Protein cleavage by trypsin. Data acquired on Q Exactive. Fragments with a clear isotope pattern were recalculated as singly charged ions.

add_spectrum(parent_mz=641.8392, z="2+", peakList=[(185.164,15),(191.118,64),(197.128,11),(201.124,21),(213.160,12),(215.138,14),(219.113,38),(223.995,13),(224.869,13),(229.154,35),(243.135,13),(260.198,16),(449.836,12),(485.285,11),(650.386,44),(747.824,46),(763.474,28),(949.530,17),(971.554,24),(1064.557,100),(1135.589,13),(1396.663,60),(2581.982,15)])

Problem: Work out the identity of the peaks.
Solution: 260.198 -> y2 +LK, 650.386 -> y5 +YVQ, 763.474 -> y6 +I, 949.530 -> y8 +GE, 1064.557 -> y9 +D, 1135.589 -> y10 +A, 219.113 -> b2 +FA, 191.118 -> a2, 215.138 -> internal EI-CO, 243.135 -> internal EI

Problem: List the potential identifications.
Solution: FADGEIYVQLK 99%